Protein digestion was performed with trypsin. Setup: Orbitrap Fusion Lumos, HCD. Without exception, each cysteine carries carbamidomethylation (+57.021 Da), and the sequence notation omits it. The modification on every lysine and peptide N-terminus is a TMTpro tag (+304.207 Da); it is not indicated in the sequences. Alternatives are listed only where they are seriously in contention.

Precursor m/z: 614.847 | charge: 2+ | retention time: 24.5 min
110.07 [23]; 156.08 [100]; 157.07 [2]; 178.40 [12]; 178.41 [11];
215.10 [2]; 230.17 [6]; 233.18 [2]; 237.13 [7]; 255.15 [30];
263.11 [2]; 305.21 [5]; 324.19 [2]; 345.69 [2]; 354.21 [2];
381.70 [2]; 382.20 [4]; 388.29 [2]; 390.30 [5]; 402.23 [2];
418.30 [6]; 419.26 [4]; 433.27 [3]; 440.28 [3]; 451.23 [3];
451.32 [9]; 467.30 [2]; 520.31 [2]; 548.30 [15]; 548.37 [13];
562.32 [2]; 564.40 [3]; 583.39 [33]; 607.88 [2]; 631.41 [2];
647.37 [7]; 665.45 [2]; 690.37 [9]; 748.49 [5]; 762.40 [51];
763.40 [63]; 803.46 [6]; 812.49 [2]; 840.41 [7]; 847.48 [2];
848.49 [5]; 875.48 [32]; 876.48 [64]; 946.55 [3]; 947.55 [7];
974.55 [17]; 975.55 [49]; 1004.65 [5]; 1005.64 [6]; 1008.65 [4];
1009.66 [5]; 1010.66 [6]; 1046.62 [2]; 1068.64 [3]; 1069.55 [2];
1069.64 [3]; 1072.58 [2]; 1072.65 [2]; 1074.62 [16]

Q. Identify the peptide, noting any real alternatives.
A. NEVDLVVH, probability 0.99

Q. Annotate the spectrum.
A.
Imm-H: 110.07
y1: 156.08
internal VD: 215.10
y2-H2O: 237.13
y2: 255.15
tag ion: 305.21
y3: 354.21
b1: 419.26
y4: 467.30
a2: 520.31
b2: 548.30
b3: 647.37
b4: 762.40
a5: 847.48
b5: 875.48
a6: 946.55
b6: 974.55

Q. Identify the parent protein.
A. Porphobilinogen deaminase (HMBS, P08397), residues 88 to 95.

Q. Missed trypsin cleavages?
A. It has none.

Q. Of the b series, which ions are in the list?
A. b1, b2, b3, b4, b5 and b6.

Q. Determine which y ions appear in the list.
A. y1, y2, y3 and y4.